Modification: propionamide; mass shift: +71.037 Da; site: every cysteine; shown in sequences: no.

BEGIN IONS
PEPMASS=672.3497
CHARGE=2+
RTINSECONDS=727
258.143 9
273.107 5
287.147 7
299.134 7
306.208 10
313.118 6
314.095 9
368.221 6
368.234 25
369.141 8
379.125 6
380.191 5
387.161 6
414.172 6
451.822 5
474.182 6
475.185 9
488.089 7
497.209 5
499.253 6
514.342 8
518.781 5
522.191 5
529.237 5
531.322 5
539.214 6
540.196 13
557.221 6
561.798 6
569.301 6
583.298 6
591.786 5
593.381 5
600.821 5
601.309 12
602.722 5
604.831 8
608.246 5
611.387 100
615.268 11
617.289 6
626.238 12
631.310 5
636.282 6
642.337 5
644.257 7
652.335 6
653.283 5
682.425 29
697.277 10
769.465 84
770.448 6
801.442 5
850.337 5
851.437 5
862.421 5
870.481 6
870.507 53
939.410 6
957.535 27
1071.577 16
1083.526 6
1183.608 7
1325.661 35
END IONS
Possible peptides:
* (+42.01)-TENSTSAPAAKPK: near certain, 99%
Modifications: acetylation on the N-terminus; Elemental formula: C56H94N16O22; Error: +8.9 ppm; Share of listed intensity explained: 49%; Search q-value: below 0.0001; Protein's organism: Homo sapiens; Measured neutral mass: 1342.685 Da; Residues the ladder does not order: A9-K13
Fragment matches:
y5 514.342
y6 611.387
y7 682.425
y8 769.465
y9 870.507
y10 957.535
y11 1071.577
y12++ 600.821
b2 273.107
b4 474.182
y12-NH3 1183.608
b3-H2O 369.141
b5-H2O 557.221
b6-H2O 644.257

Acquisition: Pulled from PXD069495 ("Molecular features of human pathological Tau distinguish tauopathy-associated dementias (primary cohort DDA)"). The sample comes from Homo sapiens. The enzyme used for digestion was trypsin. The peptides were measured on timsTOF Pro.